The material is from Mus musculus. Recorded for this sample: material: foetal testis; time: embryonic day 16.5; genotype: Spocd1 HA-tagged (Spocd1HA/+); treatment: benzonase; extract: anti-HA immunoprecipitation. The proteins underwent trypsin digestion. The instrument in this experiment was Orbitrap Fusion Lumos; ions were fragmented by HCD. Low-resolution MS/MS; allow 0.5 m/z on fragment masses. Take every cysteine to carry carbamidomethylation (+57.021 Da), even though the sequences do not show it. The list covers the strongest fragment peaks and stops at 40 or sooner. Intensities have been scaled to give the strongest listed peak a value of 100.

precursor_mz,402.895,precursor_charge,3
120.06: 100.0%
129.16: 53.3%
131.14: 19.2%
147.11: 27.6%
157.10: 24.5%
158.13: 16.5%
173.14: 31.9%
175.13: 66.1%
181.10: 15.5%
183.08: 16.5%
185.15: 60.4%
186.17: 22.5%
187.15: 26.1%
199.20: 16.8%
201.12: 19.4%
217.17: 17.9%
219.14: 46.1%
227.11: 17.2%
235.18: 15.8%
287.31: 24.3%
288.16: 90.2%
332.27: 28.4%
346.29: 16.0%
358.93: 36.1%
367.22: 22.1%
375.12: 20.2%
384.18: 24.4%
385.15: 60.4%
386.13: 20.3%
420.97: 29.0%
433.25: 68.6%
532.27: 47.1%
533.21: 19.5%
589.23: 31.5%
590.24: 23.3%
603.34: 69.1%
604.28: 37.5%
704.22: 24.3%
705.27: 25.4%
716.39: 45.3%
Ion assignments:
147.11: y1 +K
332.27: y3 +GK
433.25: y4 +T
532.27: y5 +V
603.34: y6 +A
716.39: y7 +L
358.93: y7(2+)
129.16: y1-H2O
227.11: b2-H2O
217.17: y4(2+) or a2
120.06: imm F
533.21: y5 M+1
Match: EDFVLAVTGKK
Estimated probability: 0.99
Calculated mass: 1205.6656 Da | Share of listed intensity explained: 39% | Backbone bonds with an ion: 6 of 10 | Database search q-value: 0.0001 | Source protein: Nuclear factor 1 C-type (Nfic, P70255) | Protein's organism: Mus musculus | Residues the ladder does not order: E1-V4, G9-K10